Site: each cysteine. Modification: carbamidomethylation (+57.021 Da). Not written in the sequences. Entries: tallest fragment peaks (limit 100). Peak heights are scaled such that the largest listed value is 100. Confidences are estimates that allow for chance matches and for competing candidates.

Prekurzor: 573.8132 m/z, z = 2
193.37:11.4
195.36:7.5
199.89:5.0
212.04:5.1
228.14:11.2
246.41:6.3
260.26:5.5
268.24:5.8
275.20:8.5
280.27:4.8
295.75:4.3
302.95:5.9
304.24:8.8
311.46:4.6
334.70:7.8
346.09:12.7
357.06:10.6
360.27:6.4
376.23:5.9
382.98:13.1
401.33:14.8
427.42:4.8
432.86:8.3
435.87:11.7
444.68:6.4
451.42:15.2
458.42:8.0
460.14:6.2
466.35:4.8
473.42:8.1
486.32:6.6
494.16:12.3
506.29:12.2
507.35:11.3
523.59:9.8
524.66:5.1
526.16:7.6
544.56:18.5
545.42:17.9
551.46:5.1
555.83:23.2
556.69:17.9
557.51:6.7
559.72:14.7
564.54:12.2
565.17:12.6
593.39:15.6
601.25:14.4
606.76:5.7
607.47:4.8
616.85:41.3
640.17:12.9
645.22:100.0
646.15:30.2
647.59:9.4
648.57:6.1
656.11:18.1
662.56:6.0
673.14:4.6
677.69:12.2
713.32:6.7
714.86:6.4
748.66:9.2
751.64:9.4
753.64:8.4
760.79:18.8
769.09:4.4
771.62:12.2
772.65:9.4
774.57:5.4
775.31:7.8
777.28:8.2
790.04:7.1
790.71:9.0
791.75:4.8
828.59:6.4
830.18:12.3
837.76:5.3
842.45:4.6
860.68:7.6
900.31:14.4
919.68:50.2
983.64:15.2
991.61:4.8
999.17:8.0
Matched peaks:
228.14 b2
275.20 y2
376.23 y3
565.17 prec-H2O++
677.69 y6
753.64 b7-H2O
771.62 b7
790.71 y7
791.75 y7 M+1
919.68 y8
983.64 b9-NH3
Assignment: NIEIAVMTQK
Match confidence: 99%
Alternatives: none
Mods: none
Intensity explained: 15%
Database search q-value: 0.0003
Protein match: Proteasome subunit alpha type-7-B (PAD1, Q0J006)
Species: Oryza sativa
Residues the ladder does not order: N1-I2, A5-M7, Q9-K10

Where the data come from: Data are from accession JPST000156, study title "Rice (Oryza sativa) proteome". The sample derives from Oryza sativa. Shotgun proteogenomics of undifferentiated cultured rice cells to build a proteome database that maps peptides to the rice genome and finds novel gene features. Tryptic digests were analysed unfractionated or after strong cation exchange or isoelectric focusing fractionation. Sample details: material: undifferentiated cultured cells; extract: tryptic digest. Digestion was done with trypsin. Instrument: LTQ Orbitrap. The fragment scans are low resolution (about ±0.5 m/z).